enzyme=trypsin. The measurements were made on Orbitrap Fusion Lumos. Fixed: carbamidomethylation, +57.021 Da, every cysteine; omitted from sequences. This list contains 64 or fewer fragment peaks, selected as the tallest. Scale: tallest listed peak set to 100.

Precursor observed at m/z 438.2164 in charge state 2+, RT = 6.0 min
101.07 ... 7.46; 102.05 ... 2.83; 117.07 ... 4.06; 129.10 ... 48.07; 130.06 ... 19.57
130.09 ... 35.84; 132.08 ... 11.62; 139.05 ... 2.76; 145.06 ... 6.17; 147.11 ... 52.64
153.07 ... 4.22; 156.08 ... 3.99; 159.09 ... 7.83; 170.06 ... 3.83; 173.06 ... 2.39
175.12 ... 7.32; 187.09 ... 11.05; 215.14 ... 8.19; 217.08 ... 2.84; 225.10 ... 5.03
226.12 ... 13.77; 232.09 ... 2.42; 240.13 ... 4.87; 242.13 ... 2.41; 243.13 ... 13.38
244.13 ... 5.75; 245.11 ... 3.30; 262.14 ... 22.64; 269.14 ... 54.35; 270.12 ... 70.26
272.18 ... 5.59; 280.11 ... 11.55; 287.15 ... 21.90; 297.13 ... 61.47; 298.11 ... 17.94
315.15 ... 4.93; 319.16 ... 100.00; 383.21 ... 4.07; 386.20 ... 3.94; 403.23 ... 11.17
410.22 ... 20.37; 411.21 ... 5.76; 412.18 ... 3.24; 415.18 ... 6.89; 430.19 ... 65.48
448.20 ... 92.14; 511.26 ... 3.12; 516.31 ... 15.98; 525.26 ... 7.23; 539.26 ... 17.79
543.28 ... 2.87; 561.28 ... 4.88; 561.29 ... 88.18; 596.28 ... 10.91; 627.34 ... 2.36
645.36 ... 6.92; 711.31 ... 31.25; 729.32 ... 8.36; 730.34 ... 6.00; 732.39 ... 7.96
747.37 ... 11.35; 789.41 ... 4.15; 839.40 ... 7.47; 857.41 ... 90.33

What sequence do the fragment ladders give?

The precursor ion at m/z 438.2164 carries charge 2+, so its neutral mass is 874.418 Da.

Start at 19.018 (water plus a proton) and follow the y series from the C-terminus:
y1 147.11: +128.09 = K
y2 262.14: +115.03 = D
y3 319.16: +57.02 = G
y4 448.20: +129.04 = E
y5 561.29: +113.09 = L/I
y6 747.37: +186.08 = W
Mass difference, last y ion to MH+: 128.06 = Q

b series | from N-terminus | start H+ (1.007):
b2 315.15: +314.14 = tentatively Q + W, order unknown
b 729.32: +414.17 = an open gap
End of the b ladder to MH+ - H2O: 128.09 = K

So the match is QWIEGDK, and its mass works out to 874.418 Da. The ladders do not distinguish L from I.

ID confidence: very strong
Assigned peaks:
101.07,a1
102.05,Imm-E
129.10,y1-H2O
130.09,y1-NH3
145.06,GD-CO internal
147.11,y1
159.09,Imm-W
173.06,GD internal
215.14,IE-CO internal
243.13,IE internal
244.13,y2-H2O
245.11,y2-NH3
262.14,y2
287.15,a2
297.13,b2-H2O
298.11,b2-NH3
315.15,b2
319.16,y3
410.22,b3-H2O
415.18,IEGD internal
430.19,y4-H2O
448.20,y4
539.26,b4-H2O
543.28,y5-H2O
561.29,y5
596.28,b5-H2O
711.31,b6-H2O
729.32,b6
730.34,y6-NH3
747.37,y6